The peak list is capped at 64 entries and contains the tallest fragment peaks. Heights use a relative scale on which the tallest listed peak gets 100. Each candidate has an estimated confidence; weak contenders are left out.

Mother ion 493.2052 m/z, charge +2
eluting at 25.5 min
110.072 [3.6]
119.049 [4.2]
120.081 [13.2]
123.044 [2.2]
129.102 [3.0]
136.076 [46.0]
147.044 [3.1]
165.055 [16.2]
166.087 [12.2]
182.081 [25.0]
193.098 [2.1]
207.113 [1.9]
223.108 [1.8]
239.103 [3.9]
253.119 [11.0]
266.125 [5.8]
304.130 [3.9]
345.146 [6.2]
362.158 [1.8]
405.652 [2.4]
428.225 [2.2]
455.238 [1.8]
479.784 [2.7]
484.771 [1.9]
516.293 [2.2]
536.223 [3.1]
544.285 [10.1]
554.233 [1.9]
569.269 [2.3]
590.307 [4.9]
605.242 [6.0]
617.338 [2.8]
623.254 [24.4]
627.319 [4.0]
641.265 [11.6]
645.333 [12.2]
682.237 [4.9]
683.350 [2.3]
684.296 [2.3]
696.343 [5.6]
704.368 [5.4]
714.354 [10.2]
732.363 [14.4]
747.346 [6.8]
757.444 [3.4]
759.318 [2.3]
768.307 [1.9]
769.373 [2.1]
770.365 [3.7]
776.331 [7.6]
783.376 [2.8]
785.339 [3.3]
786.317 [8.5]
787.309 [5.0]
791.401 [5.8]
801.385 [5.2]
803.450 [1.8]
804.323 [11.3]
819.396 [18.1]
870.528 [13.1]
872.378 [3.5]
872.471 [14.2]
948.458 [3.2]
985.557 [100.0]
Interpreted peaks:
- 182.08: y1 +Y
- 345.15: y2 +Y
- 266.13: b2 +HQ
- 554.23: b5 +NSS
- 641.27: b6 +S
- 804.32: b7 +Y
- 362.16: b3-H2O
- 536.22: b5-H2O
- 623.25: b6-H2O
- 786.32: b7-H2O
- 787.31: b7-NH3
- 776.33: a7
- 110.07: imm. H
- 136.08: imm. Y
Best hit: HQNSSSYY [very high]
Modified residues: none
Molecular formula: C42H56N12O16
Share of listed intensity explained: 30%
Source protein: Transcription factor SOX-9 (SOX9, P48436)
Protein positions: 445-452
Measured neutral mass: 984.396 Da
Order not shown by the fragments: H1-Q2, N3-S5

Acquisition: The sample originates from Homo sapiens. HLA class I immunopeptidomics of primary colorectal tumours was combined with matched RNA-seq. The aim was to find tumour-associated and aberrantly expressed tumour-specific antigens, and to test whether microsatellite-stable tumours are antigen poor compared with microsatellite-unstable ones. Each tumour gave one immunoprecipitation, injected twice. Experimental condition: material: primary tumor tissue (colon); clinical group: colorectal adenocarcinoma; extract: HLA class I peptides (W6/32 immunoprecipitation). Enzyme field: none; sample not digested. Spectra from Orbitrap Ascend.